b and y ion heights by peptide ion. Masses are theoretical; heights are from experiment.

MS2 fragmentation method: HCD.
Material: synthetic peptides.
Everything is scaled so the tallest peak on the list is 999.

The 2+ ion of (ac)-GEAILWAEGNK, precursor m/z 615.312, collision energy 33
147.113 40 y1
229.082 470 b2
261.156 40 y2
300.119 999 b3
318.177 160 y3
413.203 370 b4
447.220 130 y4
518.257 230 y5
526.287 70 b5
704.336 340 y6
712.366 20 b6
817.420 360 y7
930.504 90 y8
1001.541 30 y9

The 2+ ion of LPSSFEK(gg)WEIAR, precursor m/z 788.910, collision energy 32
175.119 150 y1
211.144 150 b2
246.156 180 y2
298.176 60 b3
359.240 160 y3
385.208 50 b4
488.283 190 y4
523.275 30 y7(2+)
596.809 30 y8(2+)
640.325 70 y9(2+)
661.319 40 b6
674.362 390 y5
683.841 90 y10(2+)
732.367 999 y11(2+)
903.457 50 b7
916.500 360 y6
1045.542 500 y7
1192.611 300 y8
1218.579 40 b9
1279.643 390 y9
1366.675 699 y10
1463.728 120 y11

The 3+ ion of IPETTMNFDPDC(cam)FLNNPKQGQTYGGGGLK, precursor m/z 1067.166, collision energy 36
147.113 500 y1
211.144 486 b2
260.197 171 y2
317.218 250 y3
340.187 302 b3
374.240 329 y4
431.261 447 y5
441.234 158 b4
488.283 999 y6
597.317 145 y12(2+)
645.844 223 y13(2+)
651.346 552 y7
752.394 631 y8
787.365 118 b7
880.452 158 y9
934.434 92 b8
937.474 959 y10
1027.492 66 y19(2+)
1049.461 539 b9
1065.532 368 y11
1076.018 184 y20(2+)
1193.627 171 y12
1290.680 973 y13
1404.723 171 y14
1518.766 197 y15

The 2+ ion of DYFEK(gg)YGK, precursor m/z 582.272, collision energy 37
147.113 170 y1
204.134 440 y2
279.098 490 b2
367.198 999 y3
426.166 40 b3
443.227 40 y6(2+)
609.336 729 y4
738.378 639 y5
885.446 839 y6

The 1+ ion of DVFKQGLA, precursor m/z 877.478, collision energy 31
215.103 430 b2
362.171 400 b3
388.219 260 y4
490.266 190 b4
516.314 639 y5
618.325 999 b5
663.382 340 y6
675.346 430 b6
788.430 320 b7